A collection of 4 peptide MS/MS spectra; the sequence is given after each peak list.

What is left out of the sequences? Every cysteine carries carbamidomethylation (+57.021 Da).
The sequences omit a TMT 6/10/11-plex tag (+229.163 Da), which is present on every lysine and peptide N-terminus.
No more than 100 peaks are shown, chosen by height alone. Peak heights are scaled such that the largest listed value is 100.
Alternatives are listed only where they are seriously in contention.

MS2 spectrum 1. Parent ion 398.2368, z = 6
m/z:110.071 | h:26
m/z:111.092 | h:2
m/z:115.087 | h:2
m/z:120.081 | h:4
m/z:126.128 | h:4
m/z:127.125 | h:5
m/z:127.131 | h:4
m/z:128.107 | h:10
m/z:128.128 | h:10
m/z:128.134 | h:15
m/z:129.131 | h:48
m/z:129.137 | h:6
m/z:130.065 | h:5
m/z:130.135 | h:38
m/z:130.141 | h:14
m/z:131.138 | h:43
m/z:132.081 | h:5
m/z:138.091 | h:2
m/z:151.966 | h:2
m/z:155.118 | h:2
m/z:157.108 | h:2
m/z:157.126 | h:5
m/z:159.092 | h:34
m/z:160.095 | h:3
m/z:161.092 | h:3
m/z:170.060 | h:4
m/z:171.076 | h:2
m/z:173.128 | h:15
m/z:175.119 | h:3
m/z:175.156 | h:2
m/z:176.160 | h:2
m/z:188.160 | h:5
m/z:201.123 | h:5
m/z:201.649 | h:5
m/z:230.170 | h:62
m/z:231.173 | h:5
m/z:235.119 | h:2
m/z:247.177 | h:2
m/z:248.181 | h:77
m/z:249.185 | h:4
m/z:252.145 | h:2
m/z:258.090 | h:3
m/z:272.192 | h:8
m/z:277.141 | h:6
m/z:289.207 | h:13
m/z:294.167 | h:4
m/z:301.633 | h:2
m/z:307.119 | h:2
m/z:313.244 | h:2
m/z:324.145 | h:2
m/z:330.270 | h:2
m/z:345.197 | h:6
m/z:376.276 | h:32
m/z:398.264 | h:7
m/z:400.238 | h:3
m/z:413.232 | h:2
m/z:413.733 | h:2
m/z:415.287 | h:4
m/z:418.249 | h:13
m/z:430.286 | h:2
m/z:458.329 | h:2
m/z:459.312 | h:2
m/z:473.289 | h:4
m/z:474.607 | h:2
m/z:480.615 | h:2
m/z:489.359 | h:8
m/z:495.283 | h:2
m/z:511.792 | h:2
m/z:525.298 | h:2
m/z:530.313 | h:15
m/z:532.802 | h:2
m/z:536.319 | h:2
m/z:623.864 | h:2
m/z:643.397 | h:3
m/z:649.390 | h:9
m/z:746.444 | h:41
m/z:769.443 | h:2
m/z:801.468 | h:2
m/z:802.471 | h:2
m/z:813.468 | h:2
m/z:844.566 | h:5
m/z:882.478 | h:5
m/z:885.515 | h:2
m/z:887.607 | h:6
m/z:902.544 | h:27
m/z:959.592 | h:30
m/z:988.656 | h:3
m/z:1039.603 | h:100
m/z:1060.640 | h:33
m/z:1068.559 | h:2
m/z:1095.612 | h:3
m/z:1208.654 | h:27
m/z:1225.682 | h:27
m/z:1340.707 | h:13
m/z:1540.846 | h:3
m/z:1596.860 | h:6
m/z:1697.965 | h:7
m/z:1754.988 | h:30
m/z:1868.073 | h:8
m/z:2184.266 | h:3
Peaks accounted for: y1 +K (376.276); y2 +L (489.359); y3 +C (649.390); y4 +P (746.444); y5 +R (902.544); y6 +H (1039.603); y7 +W (1225.682); y8 +D (1340.707); y9 +K (1697.965); y10 +G (1754.988); y11 +L (1868.073); b2 +VT (430.286); y5-NH3 (885.515); y6-NH3++ (511.792); y7-NH3 (1208.654); SL-CO internal (173.128); SL internal (201.123); PC internal (258.090); HR internal (294.167); WH internal (324.145); GK internal (415.287); KD internal (473.289); GKD internal (530.313); LGKD internal (643.397); imm(H) (110.071); imm(W) (159.092); tag ion (230.170); reporter ion (126.128); reporter ion (127.125); reporter ion (127.131); reporter ion (128.128); reporter ion (128.134); reporter ion (129.131); reporter ion (129.137); reporter ion (130.135); reporter ion (130.141); reporter ion (131.138); imm(W) isotope (160.095); tag ion isotope (231.173)
Candidate sequences:
1. VTSLGKDWHRPCLK (confidence 99%)
Monoisotopic mass: 2383.3767 Da; Cleavages seen: 12 of 13; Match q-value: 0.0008; Protein match: Cysteine-rich protein 1 (CRIP1, P50238); Taxon: Homo sapiens; Measured neutral mass: 2383.377 Da

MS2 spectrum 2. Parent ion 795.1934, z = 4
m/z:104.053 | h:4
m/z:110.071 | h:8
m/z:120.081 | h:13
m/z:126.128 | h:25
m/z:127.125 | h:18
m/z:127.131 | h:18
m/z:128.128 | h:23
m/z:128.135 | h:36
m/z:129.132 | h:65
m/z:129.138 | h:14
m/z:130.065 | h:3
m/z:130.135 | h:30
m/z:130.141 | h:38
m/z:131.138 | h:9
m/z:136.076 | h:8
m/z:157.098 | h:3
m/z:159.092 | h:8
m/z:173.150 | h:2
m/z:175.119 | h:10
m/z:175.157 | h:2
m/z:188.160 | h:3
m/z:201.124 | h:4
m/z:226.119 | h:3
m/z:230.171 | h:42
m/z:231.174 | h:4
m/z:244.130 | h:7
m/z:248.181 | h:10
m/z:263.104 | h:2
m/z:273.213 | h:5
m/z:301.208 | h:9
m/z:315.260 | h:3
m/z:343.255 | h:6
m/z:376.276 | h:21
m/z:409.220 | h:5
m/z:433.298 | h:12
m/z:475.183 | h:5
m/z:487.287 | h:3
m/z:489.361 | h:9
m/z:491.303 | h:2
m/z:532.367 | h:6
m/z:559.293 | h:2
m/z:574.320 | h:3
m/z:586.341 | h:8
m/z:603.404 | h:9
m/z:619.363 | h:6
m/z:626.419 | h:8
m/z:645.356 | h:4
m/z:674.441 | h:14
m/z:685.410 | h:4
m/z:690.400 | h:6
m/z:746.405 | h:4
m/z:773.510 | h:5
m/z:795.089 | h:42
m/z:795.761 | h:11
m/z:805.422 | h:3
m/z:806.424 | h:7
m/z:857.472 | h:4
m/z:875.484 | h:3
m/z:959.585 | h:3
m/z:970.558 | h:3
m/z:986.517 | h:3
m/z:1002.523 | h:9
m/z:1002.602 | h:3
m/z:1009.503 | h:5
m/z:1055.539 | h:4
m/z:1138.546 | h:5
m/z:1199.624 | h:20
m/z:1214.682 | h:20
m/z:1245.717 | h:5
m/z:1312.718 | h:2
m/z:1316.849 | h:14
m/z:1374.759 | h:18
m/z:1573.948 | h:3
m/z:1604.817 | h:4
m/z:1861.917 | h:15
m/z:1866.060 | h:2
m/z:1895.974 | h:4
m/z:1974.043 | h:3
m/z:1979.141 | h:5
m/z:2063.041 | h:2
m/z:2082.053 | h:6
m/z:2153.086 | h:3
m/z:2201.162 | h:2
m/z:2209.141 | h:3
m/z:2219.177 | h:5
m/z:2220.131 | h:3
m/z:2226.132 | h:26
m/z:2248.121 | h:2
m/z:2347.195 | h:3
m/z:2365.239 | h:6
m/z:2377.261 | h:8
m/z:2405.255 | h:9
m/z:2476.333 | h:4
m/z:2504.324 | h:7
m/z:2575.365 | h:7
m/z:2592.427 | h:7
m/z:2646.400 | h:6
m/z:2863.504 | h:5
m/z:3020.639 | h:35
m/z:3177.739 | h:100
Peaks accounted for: y1 +K (376.276); y2 +G (433.298); y3 +V (532.367); y4 +A (603.404); y5 +A (674.441); y6 +V (773.510); y7 +W (959.585); y8 +K (1316.849); y11 +AAD (1573.948); y13 +YE (1866.060); y14 +L (1979.141); y19 (2592.427); b1 +L (343.255); b3 +QD (586.341); b8 (1199.624); b9 +L (1312.718); b11 +YE (1604.817); b14 +AAD (1861.917); b15 +K (2219.177); b16 +W (2405.255); b17 +V (2504.324); b18 +A (2575.365); b19 +A (2646.400); b15-H2O (2201.162); a1 (315.260); a16 (2377.261); a17 (2476.333); parent (3177.739); imm(Y) (136.076); imm(W) (159.092); tag ion (230.171); reporter ion (126.128); reporter ion (127.125); reporter ion (127.131); reporter ion (128.128); reporter ion (128.135); reporter ion (129.132); reporter ion (129.138); reporter ion (130.135); reporter ion (130.141); reporter ion (131.138); tag ion isotope (231.174)
Candidate sequences:
1. LQDNVREDLYEAADKWVAAVGK (confidence 98%)
Monoisotopic mass: 3176.7438 Da; Cleavages seen: 13 of 21; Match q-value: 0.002; Protein match: Prostaglandin E synthase 2 (PTGES2, Q9H7Z7); Taxon: Homo sapiens; Measured neutral mass: 3176.744 Da

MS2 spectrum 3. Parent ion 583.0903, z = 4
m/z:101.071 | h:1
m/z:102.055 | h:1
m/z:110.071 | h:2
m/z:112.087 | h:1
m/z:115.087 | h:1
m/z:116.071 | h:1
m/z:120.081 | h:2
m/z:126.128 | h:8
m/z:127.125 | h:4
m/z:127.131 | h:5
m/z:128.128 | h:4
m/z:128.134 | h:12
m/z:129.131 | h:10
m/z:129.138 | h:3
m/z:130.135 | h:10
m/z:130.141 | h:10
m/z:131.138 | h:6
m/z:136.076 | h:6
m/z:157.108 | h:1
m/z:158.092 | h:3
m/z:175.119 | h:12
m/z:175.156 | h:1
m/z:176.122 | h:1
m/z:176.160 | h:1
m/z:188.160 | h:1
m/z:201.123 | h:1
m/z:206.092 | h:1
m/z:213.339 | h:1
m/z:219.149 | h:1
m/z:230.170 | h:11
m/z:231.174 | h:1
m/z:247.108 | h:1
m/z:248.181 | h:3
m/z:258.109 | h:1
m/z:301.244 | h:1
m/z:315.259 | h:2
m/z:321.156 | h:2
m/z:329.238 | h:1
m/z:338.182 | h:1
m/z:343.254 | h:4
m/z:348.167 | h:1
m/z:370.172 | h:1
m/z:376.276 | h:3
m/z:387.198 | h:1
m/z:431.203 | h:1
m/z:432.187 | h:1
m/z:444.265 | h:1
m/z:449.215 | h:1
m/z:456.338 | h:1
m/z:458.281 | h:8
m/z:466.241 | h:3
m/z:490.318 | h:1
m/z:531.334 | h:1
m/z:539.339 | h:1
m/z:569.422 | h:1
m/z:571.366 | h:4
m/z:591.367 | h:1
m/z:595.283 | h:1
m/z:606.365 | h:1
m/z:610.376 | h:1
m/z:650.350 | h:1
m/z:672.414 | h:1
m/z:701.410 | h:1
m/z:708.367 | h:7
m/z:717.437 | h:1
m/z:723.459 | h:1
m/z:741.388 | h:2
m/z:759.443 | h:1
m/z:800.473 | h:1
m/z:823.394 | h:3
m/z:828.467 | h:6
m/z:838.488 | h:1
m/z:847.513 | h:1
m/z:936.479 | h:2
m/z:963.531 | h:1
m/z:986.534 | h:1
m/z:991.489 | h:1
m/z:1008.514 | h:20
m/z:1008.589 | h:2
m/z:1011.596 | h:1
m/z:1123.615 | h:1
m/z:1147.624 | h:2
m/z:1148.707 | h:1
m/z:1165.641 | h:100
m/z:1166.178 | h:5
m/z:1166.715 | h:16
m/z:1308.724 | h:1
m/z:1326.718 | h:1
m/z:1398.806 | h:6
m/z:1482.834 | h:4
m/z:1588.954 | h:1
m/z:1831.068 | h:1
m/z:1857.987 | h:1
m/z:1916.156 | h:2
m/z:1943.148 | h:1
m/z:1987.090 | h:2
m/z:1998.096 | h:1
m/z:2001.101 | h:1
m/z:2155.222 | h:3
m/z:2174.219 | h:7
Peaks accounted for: y1 +R (175.119); y3 +PD (387.198); y7 (741.388); y11 (1482.834); y15 (1987.090); b1 +L (343.254); b2 +L (456.338); b3 +I (569.422); b5 +YD (847.513); b9 (1588.954); b13 (1943.148); b15 +PD (2155.222); y1-H2O (157.108); y1-NH3 (158.092); y3-NH3 (370.172); b14-H2O++ (1011.596); a1 (315.259); imm(R-NH3) (112.087); imm(Y) (136.076); tag ion (230.170); reporter ion (126.128); reporter ion (127.125); reporter ion (127.131); reporter ion (128.128); reporter ion (128.134); reporter ion (129.131); reporter ion (129.138); reporter ion (130.135); reporter ion (130.141); reporter ion (131.138); y1 isotope (176.122); tag ion isotope (231.174)
Candidate sequences:
1. LLIYDNNKRPSGIPDR (confidence 90%)
Monoisotopic mass: 2328.3320 Da; Cleavages seen: 7 of 15; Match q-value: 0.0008; Protein match: Immunoglobulin lambda variable 1-51 (IGLV1-51, P01701); Taxon: Homo sapiens; Measured neutral mass: 2328.332 Da

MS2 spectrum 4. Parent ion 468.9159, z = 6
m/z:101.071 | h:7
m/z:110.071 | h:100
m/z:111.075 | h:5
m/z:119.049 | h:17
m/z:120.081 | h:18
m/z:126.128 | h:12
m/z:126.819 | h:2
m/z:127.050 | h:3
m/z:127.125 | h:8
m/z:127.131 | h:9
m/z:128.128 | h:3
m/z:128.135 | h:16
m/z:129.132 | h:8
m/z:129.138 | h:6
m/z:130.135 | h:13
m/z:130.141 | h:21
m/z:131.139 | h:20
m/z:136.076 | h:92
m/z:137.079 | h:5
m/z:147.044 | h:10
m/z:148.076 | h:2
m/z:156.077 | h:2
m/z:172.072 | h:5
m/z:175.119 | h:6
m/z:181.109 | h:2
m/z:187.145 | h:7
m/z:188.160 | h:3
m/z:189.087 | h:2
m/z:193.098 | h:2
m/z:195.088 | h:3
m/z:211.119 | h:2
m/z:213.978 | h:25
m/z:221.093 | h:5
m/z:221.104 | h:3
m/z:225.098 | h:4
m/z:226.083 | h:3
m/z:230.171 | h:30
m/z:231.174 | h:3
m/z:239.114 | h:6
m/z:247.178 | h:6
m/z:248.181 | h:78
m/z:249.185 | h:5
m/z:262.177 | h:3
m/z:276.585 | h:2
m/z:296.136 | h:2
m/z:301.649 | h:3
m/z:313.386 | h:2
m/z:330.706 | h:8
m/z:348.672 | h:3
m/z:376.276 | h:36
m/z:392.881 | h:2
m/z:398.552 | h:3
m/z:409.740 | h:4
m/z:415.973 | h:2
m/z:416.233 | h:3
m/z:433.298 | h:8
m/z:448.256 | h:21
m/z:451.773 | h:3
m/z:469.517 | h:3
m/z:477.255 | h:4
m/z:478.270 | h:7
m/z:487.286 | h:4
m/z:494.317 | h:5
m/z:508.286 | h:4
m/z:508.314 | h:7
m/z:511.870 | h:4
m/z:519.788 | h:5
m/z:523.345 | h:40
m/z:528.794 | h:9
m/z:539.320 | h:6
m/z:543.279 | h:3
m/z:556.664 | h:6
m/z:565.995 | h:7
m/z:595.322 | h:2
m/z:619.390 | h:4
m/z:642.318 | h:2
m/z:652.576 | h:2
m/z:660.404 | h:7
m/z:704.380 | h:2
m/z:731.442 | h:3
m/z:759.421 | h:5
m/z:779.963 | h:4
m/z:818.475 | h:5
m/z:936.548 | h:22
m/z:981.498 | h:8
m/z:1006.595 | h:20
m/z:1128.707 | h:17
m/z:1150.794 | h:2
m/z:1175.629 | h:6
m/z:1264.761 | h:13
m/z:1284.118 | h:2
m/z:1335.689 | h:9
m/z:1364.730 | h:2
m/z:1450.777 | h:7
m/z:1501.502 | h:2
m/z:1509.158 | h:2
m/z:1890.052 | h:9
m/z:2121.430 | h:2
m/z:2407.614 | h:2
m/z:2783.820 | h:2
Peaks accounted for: y1 +K (376.276); y2 +F (523.345); y2++ (262.177); y3 +H (660.404); y3++ (330.706); y4 +A (731.442); y5 +S (818.475); y5++ (409.740); y6++ +H (478.270); y7++ +T (528.794); y8+++ +H (398.552); y11 +GTV (1450.777); y7-H2O++ (519.788); y8-H2O (1175.629); GN internal (172.072); HT-CO internal (211.119); HT-H2O internal (221.104); HS internal (225.098); HT internal (239.114); HSA internal (296.136); imm(Q) (101.071); imm(H) (110.071); imm(F) (120.081); imm(Y) (136.076); tag ion (230.171); reporter ion (126.128); reporter ion (127.125); reporter ion (127.131); reporter ion (128.128); reporter ion (128.135); reporter ion (129.132); reporter ion (129.138); reporter ion (130.135); reporter ion (130.141); reporter ion (131.139); imm(H) isotope (111.075); imm(Y) isotope (137.079); tag ion isotope (231.174)
Candidate sequences:
1. YGNQVSEHTLGTVHTHSAHFK (confidence 90%)
Monoisotopic mass: 2807.4509 Da; Cleavages seen: 9 of 20; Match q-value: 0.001; Protein match: Amine oxidase [copper-containing] 3 (AOC3, Q16853); Taxon: Homo sapiens; Measured neutral mass: 2807.452 Da

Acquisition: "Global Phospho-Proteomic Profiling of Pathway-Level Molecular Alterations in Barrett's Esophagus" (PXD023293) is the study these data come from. The biological source of the sample is Homo sapiens. Enzyme: trypsin. Mass spectrometer: Q Exactive HF-X. The software merged each recognised isotope cluster into one peak at charge 1.